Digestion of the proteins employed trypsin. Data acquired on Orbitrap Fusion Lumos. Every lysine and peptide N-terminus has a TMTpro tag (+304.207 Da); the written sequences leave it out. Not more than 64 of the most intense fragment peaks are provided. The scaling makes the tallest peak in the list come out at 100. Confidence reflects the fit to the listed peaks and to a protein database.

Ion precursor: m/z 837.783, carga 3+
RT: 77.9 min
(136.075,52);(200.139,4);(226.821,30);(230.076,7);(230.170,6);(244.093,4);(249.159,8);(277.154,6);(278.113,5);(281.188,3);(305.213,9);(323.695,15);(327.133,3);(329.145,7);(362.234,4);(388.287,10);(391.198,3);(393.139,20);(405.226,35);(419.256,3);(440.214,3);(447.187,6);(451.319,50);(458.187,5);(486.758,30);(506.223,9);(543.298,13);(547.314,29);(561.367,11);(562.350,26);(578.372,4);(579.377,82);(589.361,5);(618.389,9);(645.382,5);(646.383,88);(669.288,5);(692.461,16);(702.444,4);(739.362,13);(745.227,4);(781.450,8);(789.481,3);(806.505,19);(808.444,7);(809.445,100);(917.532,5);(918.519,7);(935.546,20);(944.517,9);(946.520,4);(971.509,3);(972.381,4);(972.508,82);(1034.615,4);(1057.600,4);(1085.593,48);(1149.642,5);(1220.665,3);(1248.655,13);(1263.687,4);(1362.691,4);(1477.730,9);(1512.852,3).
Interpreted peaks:
imm Y 136.075
internal ND 230.076
internal EN 244.093
internal YL-CO 249.159
internal YL 277.154
internal YN 278.113
tag ion 305.213
internal YY 327.133
internal NDV 329.145
b1 362.234
internal QVY 391.198
internal YND 393.139
b2 419.256
internal YYL 440.214
y1 451.319
internal NDVE 458.187
internal LYND 506.223
b3 547.314
y2-H2O 561.367
y2-NH3 562.350
y2 579.377
a4 618.389
b4 646.383
y3 692.461
a5 781.450
y4-NH3 789.481
y4 806.505
b5 809.445
y5-H2O 917.532
y5-NH3 918.519
y5 935.546
a6 944.517
b6 972.508
y6 1034.615
a7 1057.600
b7 1085.593
y7 1149.642
a8 1220.665
b8 1248.655
y8 1263.687
b9 1362.691
b10 1477.730
ID: GGQVYYLYNDVENIQK (prob. 99%)
Mods: only the fixed ones
Formula: C102[13C]14H177N23[15N]4O34
Cleavages seen: 15 of 15
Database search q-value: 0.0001
Precursor neutral mass: 2510.327 Da